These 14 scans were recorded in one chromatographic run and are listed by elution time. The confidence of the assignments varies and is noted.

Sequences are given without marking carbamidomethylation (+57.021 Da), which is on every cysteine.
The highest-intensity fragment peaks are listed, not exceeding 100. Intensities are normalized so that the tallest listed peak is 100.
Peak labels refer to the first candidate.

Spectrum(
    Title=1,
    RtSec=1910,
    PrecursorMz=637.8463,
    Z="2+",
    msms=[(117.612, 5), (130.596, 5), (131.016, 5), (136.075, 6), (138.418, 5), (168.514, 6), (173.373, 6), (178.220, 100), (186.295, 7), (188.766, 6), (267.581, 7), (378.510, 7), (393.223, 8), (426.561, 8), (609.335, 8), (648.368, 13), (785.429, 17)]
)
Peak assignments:
m/z 136.08: immonium Y
m/z 393.22: y6 2+
m/z 609.34: y10 2+
m/z 648.37: y5
m/z 785.43: y6
Best match: GGVYLHTSAK[+114.0429]K
ID confidence: likely, 70%
Alternatives: GGVYLHTSAKK[+114.0429] (unlikely, 20%)
The site of the modification is ambiguous.
Measured neutral mass: 1273.678 Da

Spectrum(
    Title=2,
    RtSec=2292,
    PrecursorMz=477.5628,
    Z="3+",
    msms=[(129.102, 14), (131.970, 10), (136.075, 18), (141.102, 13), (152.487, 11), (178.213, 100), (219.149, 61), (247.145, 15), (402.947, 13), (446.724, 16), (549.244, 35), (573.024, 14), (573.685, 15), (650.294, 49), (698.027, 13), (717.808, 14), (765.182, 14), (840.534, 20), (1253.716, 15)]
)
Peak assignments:
m/z 129.10: y1-H2O
m/z 136.08: immonium Y
m/z 219.15: a2
m/z 247.15: b2
m/z 446.72: y7 2+
m/z 549.24: y5
m/z 650.29: y6
Best match: FVYEK[+114.0429]TGGCQK
ID confidence: probable, 90%
Alternatives: -
Molecular formula: C62H95N17O20S
Bond coverage: 4 of 10
Measured neutral mass: 1429.667 Da

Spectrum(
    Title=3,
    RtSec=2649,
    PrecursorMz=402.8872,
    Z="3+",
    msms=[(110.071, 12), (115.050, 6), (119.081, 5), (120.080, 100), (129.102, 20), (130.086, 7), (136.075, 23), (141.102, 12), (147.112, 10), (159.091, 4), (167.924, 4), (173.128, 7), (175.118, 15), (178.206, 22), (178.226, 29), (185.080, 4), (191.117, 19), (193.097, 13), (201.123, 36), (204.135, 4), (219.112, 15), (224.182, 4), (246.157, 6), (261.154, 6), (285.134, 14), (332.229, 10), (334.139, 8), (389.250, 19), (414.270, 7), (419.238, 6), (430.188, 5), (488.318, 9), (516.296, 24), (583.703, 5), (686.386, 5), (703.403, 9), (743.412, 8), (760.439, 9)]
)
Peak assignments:
m/z 120.08: immonium F
m/z 129.10: y1-H2O
m/z 130.09: y1-NH3
m/z 147.11: y1
m/z 173.13: int TV-CO
m/z 191.12: a2
m/z 201.12: int TV
m/z 219.11: b2
m/z 334.14: b3
m/z 389.25: y2
m/z 488.32: y3
m/z 686.39: y5-NH3
m/z 703.40: y5
Best match: FADIGNTVK[+114.0429]K
ID confidence: confident, 99%
Alternatives: -
Molecular formula: C53H87N15O17
Bond coverage: 6 of 9
Measured neutral mass: 1205.640 Da

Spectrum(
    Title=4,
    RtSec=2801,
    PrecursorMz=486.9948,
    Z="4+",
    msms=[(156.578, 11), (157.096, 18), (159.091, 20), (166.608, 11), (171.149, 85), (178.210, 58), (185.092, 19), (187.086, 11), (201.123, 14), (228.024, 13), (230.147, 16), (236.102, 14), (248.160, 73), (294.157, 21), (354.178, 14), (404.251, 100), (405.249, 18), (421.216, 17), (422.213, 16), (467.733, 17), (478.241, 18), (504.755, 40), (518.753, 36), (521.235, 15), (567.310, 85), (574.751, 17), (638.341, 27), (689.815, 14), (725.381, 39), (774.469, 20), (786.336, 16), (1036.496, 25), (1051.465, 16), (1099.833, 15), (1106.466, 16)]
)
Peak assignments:
m/z 157.10: b2
m/z 159.09: immonium W
m/z 185.09: int PS
m/z 201.12: int VT
m/z 230.15: y2-H2O
m/z 248.16: y2
m/z 294.16: b3
m/z 404.25: y4
m/z 422.21: b4
m/z 518.75: b8 2+
m/z 567.31: y5
m/z 638.34: y6
m/z 689.82: b12 2+
m/z 725.38: y7
m/z 1036.50: b8
Best match: GVHQK[+114.0429]EGWPSSAYGVTK
ID confidence: confident, 99%
Alternatives: -
Molecular formula: C86H129N25O27
Bond coverage: 9 of 16
Measured neutral mass: 1943.950 Da

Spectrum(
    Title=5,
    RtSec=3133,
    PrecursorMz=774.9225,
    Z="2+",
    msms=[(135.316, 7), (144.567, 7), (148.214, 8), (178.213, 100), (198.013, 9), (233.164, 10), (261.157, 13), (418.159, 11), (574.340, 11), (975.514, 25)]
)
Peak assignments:
m/z 233.16: a2
m/z 261.16: b2
m/z 574.34: b4
m/z 975.51: y9
Best match: FLAK[+114.0429]LAQTSDVNK
ID confidence: possible, 60%
Alternatives: another sequence or form (possible, 40%)
Measured neutral mass: 1547.830 Da

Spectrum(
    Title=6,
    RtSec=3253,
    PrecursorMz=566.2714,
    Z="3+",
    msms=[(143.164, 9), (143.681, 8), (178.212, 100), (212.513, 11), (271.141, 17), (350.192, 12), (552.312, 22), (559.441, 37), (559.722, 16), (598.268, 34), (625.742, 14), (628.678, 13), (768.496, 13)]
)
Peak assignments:
m/z 350.19: y4 2+
m/z 552.31: y3
m/z 598.27: b5
Best match: DIHMTPSTDFYK[+114.0429]K
ID confidence: likely, 80%
Alternatives: DIHMTPSTDFYKK[+114.0429] (unlikely, 10%)
The site of the modification is ambiguous.
Measured neutral mass: 1695.792 Da

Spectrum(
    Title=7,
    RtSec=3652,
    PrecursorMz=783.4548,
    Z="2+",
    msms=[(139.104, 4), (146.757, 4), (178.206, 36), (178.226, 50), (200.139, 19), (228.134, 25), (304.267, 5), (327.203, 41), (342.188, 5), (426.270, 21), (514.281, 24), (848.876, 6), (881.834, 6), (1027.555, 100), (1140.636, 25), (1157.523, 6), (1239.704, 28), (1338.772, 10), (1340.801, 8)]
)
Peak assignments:
m/z 200.14: a2
m/z 228.13: b2
m/z 327.20: b3
m/z 426.27: b4
m/z 514.28: y8 2+
m/z 1027.56: y8
m/z 1140.64: y9
m/z 1239.70: y10
m/z 1338.77: y11
Best match: NLVVIPK[+114.0429]SVTPER
ID confidence: probable, 90%
Alternatives: -
Molecular formula: C69H120N20O21
Bond coverage: 4 of 12
Measured neutral mass: 1564.895 Da

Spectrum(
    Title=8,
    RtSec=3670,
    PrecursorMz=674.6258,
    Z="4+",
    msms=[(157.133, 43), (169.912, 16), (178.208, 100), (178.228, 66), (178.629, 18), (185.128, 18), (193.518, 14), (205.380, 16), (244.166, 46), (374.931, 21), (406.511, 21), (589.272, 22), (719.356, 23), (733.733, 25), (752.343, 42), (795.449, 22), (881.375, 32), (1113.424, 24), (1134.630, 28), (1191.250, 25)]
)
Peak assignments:
m/z 157.13: a2
m/z 185.13: b2
m/z 244.17: y2
m/z 795.45: y7
m/z 1134.63: y10
Best match: AIEALSGK[+114.0429]IELHGKPIEVEHSVPK
ID confidence: unlikely, 30%
Alternatives: AIEALSGKIELHGK[+114.0429]PIEVEHSVPK (unlikely, 30%); another sequence or form (possible, 40%)
The site of the modification is ambiguous.
Measured neutral mass: 2694.474 Da

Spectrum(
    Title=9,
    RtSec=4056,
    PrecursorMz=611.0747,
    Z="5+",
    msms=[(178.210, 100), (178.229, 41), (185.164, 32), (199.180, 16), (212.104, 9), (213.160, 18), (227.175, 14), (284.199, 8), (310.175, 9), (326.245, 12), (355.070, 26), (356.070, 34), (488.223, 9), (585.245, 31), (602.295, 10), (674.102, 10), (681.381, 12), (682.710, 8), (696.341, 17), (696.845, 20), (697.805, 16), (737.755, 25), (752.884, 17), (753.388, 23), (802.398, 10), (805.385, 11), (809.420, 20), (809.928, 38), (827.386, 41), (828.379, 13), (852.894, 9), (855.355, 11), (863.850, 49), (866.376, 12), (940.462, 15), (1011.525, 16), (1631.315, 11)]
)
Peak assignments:
m/z 585.25: y4
m/z 697.81: b12 2+
m/z 827.39: y5
m/z 863.85: b15 2+
m/z 866.38: b8
m/z 940.46: y6
Best match: RGHDDLGDHYLDCGDLSNALK[+114.0429]CYSR
ID confidence: probable, 90%
Alternatives: -
Molecular formula: C125H191N41O45S2
Bond coverage: 6 of 24
Measured neutral mass: 3050.337 Da

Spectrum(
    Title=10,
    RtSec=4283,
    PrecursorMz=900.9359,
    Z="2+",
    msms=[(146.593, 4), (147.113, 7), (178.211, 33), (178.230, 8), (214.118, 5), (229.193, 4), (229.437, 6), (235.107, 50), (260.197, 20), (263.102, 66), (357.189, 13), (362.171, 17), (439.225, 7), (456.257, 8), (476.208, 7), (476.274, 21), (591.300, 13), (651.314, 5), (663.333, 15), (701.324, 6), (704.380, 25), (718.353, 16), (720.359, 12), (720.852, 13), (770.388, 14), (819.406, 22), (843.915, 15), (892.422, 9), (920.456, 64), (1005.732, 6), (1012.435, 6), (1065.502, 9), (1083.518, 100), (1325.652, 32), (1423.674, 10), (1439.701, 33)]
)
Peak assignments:
m/z 147.11: y1
m/z 214.12: int VN
m/z 235.11: a2
m/z 260.20: y2
m/z 263.10: b2
m/z 357.19: int NK[+114.0429]
m/z 362.17: b3
m/z 456.26: int VNK[+114.0429]
m/z 476.21: b4
m/z 476.27: y4
m/z 591.30: y5
m/z 663.33: y10 2+
m/z 701.32: b5-NH3
m/z 704.38: y6
m/z 718.35: b5
m/z 720.36: y11 2+
m/z 819.41: y7
m/z 892.42: prec-NH3 2+
m/z 920.46: y8
m/z 1065.50: y9-H2O
m/z 1083.52: y9
m/z 1325.65: y10
m/z 1439.70: y11
Best match: DFVNK[+114.0429]YTDLDSELK
ID confidence: confident, 99%
Alternatives: -
Molecular formula: C79H121N19O29
Bond coverage: 11 of 13
Measured neutral mass: 1799.857 Da

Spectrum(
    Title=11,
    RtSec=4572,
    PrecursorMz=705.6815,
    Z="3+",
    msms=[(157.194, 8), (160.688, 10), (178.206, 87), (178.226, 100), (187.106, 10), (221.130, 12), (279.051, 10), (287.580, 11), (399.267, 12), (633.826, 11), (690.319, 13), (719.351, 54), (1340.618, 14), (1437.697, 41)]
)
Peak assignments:
m/z 187.11: b2
m/z 719.35: y12 2+
m/z 1340.62: y11
m/z 1437.70: y12
Best match: VSFTGSVPTGMK[+114.0429]IMEMSAK
ID confidence: possible, 45%
Alternatives: VSFTGSVPTGMKIMEMSAK[+114.0429] (unlikely, 15%); another sequence or form (possible, 40%)
The site of the modification is ambiguous.
Measured neutral mass: 2114.023 Da

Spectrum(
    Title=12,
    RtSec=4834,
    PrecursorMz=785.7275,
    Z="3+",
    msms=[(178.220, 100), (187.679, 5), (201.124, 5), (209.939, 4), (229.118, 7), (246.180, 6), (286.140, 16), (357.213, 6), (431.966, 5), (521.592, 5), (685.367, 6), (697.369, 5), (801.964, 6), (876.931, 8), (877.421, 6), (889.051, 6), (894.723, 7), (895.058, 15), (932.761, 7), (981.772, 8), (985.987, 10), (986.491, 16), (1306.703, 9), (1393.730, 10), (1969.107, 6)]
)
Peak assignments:
m/z 201.12: a2
m/z 229.12: b2
m/z 246.18: y2
m/z 286.14: b3
m/z 697.37: y12 2+
m/z 876.93: y15 2+
m/z 985.99: y17 2+
m/z 986.49: y17 2+ 13C
m/z 1306.70: y11
m/z 1393.73: y12
Best match: IDGVFAACQSGSFDK[+114.0429]LEAVVK
ID confidence: probable, 90%
Alternatives: -
Molecular formula: C103H163N27O34S
Bond coverage: 7 of 20
Measured neutral mass: 2354.161 Da

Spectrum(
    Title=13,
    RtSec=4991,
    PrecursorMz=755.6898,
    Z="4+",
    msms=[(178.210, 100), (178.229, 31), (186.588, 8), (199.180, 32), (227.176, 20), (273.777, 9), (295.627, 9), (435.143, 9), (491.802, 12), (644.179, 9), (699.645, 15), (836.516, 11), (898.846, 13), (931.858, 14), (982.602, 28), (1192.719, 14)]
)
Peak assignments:
m/z 199.18: a2
m/z 227.18: b2
m/z 491.80: y8 2+
m/z 898.85: y21 3+
m/z 931.86: y22 3+
m/z 982.60: y8
m/z 1192.72: y10
Best match: LIVIEEK[+114.0429]DVVYKHFPIPLINRLEK
ID confidence: unlikely, 30%
Alternatives: LIVIEEKDVVYK[+114.0429]HFPIPLINRLEK (unlikely, 30%); another sequence or form (possible, 40%)
The site of the modification is ambiguous.
Measured neutral mass: 3018.730 Da

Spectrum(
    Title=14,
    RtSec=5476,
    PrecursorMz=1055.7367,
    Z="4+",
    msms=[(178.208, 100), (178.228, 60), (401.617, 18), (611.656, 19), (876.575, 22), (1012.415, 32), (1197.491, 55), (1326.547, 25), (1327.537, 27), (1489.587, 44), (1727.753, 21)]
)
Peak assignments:
m/z 1012.42: y8
m/z 1197.49: y10
m/z 1326.55: y11
m/z 1489.59: y12
Best match: LTNSAEVAK[+114.0429]HSLSTLGSANCFLDSLYEGQDFDCNVSR
ID confidence: possible, 60%
Alternatives: another sequence or form (possible, 40%)
Measured neutral mass: 4218.918 Da

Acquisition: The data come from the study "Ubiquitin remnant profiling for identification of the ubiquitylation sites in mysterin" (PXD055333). Organism of origin: Homo sapiens. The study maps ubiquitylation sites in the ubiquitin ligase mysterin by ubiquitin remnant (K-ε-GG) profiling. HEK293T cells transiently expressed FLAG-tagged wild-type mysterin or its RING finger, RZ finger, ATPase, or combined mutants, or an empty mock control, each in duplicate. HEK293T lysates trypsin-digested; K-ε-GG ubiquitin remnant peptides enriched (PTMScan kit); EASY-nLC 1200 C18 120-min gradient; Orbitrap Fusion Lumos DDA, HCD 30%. The digest was prepared with trypsin. MS/MS on Orbitrap Fusion Lumos, fragmentation by HCD.